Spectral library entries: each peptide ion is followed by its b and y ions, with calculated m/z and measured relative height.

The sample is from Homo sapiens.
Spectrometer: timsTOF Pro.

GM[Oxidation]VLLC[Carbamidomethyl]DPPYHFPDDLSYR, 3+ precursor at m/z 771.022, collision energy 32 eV
304.13:76.4 [b3]
327.17:50.0 [y5²⁺]
417.22:87.2 [b4]
433.21:79.3 [y7²⁺]
530.30:57.9 [b5]
538.30:30.7 [y4]
575.27:59.3 [y9²⁺]
650.30:54.3 [b11²⁺]
653.33:24.3 [y5]
690.33:8.6 [b6]
705.33:43.6 [y11²⁺]
753.85:100.0 [y12²⁺]
805.36:27.9 [b7]
811.37:65.7 [y13²⁺]
865.41:26.4 [y7]
891.38:67.1 [y14²⁺]
947.93:95.7 [y15²⁺]
1004.47:48.6 [y16²⁺]
1012.47:16.4 [y8]
1054.00:42.8 [y17²⁺]
1149.53:47.1 [y9]
1312.60:22.9 [y10]
1506.70:40.7 [y12]

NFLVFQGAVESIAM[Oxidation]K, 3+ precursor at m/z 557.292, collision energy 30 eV
262.12:100.0 [b2]
294.15:32.6 [y2]
365.19:80.9 [y3]
375.20:51.7 [b3]
397.21:67.4 [y7²⁺]
474.27:61.8 [b4]
565.30:46.1 [y5]
694.34:11.2 [y6]
749.40:12.4 [b6]
793.41:14.6 [y7]
864.45:67.4 [y8]
877.46:33.7 [b8]
921.47:11.2 [y9]

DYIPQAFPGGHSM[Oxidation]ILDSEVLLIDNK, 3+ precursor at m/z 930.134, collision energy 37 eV
261.16:30.2 [y2]
279.10:33.5 [b2]
376.18:27.4 [y3]
392.18:56.2 [b3]
489.23:4.7 [b4]
489.27:23.6 [y4]
602.35:24.5 [y5]
617.29:38.7 [b5]
688.33:25.0 [b6]
715.43:25.5 [y6]
765.86:45.3 [b14²⁺]
803.42:10.9 [y14²⁺]
814.50:22.6 [y7]
835.40:16.0 [b7]
871.95:26.4 [y15²⁺]
928.97:50.0 [y17²⁺]
932.45:17.0 [b8]
943.55:11.3 [y8]
977.50:12.3 [y18²⁺]
987.95:30.2 [b18²⁺]
1030.58:46.7 [y9]
1037.48:5.2 [b19²⁺]
1051.04:79.2 [y19²⁺]
1086.55:31.1 [y20²⁺]
1145.60:42.5 [y10]
1150.57:26.4 [b21²⁺]
1150.58:31.6 [y21²⁺]
1199.11:100.0 [y22²⁺]
1255.65:10.4 [y23²⁺]
1258.69:4.7 [y11]

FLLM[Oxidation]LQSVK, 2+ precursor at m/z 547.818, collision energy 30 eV
246.18:69.6 [y2]
261.16:44.4 [b2]
333.21:55.6 [y3]
374.24:57.8 [b3]
461.27:35.5 [y4]
521.28:22.2 [b4]
574.36:97.0 [y5]
721.39:100.0 [y6]
762.42:7.4 [b6]
834.48:72.6 [y7]
947.56:35.5 [y8]

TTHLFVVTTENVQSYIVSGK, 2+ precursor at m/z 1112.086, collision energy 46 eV
340.16:55.1 [b3]
453.25:11.2 [b4]
503.32:73.5 [y5]
600.31:23.5 [b5]
666.38:42.8 [y6]
699.38:76.5 [b6]
798.45:100.0 [b7]
899.50:81.6 [b8]
1094.58:44.9 [y10]

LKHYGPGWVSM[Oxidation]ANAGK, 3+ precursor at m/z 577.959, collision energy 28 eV
304.15:73.6 [y6²⁺]
347.66:67.9 [y7²⁺]
348.70:82.1 [b6²⁺]
389.21:68.8 [y4]
460.25:12.3 [y5]
470.25:71.7 [b8²⁺]
519.78:58.5 [b9²⁺]
542.31:9.4 [b4]
563.30:50.0 [b10²⁺]
599.33:55.7 [b5]
607.29:59.4 [y6]
694.32:46.2 [y7]
696.38:35.8 [b6]
745.85:100.0 [y14²⁺]
793.38:18.9 [b15²⁺]
793.39:54.7 [y8]
939.48:45.3 [b8]
1190.56:10.4 [y12]

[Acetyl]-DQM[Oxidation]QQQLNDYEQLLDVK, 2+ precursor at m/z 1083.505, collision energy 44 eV
246.18:77.1 [y2]
286.10:45.9 [b2]
361.21:100.0 [y3]
433.14:67.2 [b3]
474.29:86.9 [y4]
561.20:42.6 [b4]
587.38:77.1 [y5]
689.26:29.5 [b5]
715.43:25.4 [y6]
817.31:39.4 [b6]
844.48:81.2 [y7]
930.40:46.7 [b7]
1007.54:32.0 [y8]
1044.44:42.6 [b8]
1122.57:61.5 [y9]
1236.61:38.5 [y10]
1349.69:17.2 [y11]
1451.57:38.5 [b11]
1477.75:43.4 [y12]

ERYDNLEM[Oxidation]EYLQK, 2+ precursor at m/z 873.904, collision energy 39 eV
275.17:31.3 [y2]
388.26:69.7 [y3]
551.32:100.0 [y4]
564.24:34.4 [b4]
678.28:52.5 [b5]
791.37:21.2 [b6]
827.40:22.2 [y6]
920.41:26.3 [b7]
1067.45:43.4 [b8]
1069.52:11.1 [y8]
1196.49:11.1 [b9]
1359.55:27.3 [b10]
1600.69:11.1 [b12]

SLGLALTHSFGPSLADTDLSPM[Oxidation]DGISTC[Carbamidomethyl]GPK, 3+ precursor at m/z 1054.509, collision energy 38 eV
461.22:70.1 [y4]
589.76:70.1 [y11²⁺]
633.28:86.2 [y12²⁺]
649.30:41.4 [y6]
656.40:68.9 [b7]
689.82:66.7 [y13²⁺]
784.41:93.1 [b16²⁺]
819.40:32.2 [y8]
855.37:37.9 [y16²⁺]
880.49:52.9 [b9]
892.45:67.8 [b18²⁺]
948.99:96.5 [b19²⁺]
992.50:73.6 [b20²⁺]
1027.56:11.5 [b10]
1084.58:65.5 [b11]
1114.55:100.0 [b22²⁺]
1172.06:56.3 [b23²⁺]
1178.52:65.5 [y11]
1185.04:64.4 [y23²⁺]
1265.55:27.6 [y12]
1351.15:55.2 [b27²⁺]

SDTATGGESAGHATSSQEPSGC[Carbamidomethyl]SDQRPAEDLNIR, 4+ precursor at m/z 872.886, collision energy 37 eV
304.11:51.1 [b3]
476.20:25.2 [b5]
515.33:7.9 [y4]
533.22:42.5 [b6]
606.33:34.5 [y10²⁺]
719.28:44.6 [b8]
787.37:51.8 [y13²⁺]
859.40:55.4 [y15²⁺]
907.93:100.0 [y16²⁺]
972.45:35.3 [y17²⁺]
1071.43:23.7 [b12]
1123.51:31.7 [y20²⁺]
1174.03:41.0 [y21²⁺]
1243.52:30.9 [b14]

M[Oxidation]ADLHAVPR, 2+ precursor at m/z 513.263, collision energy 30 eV
272.17:36.2 [y2]
334.11:18.2 [b3]
371.24:30.1 [y3]
442.28:100.0 [y4]
447.19:23.0 [b4]
579.34:30.7 [y5]
584.25:29.1 [b5]
655.29:3.4 [b6]
692.42:46.6 [y6]
754.36:8.1 [b7]
807.45:28.1 [y7]
878.48:24.7 [y8]

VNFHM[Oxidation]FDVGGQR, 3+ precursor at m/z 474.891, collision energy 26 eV
303.18:14.2 [y2]
360.20:14.6 [y3]
361.19:12.6 [b3]
417.22:100.0 [y4]
454.19:11.6 [b7²⁺]
463.21:10.0 [y8²⁺]
498.25:19.8 [b4]
516.29:71.1 [y5]
531.74:18.2 [y9²⁺]
532.24:10.6 [b9²⁺]
605.28:28.7 [y10²⁺]
631.32:28.9 [y6]
645.28:14.8 [b5]
662.30:39.1 [y11²⁺]
778.38:19.0 [y7]
792.35:13.0 [b6]
907.38:14.4 [b7]
925.42:13.0 [y8]
1006.45:11.2 [b8]
1062.48:6.4 [y9]

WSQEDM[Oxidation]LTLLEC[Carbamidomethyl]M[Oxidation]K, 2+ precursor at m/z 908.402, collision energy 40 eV
274.12:9.8 [b2]
294.15:19.6 [y2]
402.18:32.4 [b3]
454.18:52.4 [y3]
531.22:24.9 [b4]
583.22:100.0 [y4]
646.25:14.2 [b5]
696.31:84.9 [y5]
793.28:22.2 [b6]
809.39:42.2 [y6]
906.37:39.1 [b7]
910.44:23.1 [y7]
1007.41:16.0 [b8]
1023.52:27.1 [y8]
1120.50:10.7 [b9]
1170.56:10.2 [y9]
1233.58:12.0 [b10]
1285.58:23.1 [y10]
1362.62:13.3 [b11]
1414.63:4.4 [y11]
1522.66:44.4 [b12]
1629.72:27.1 [y13]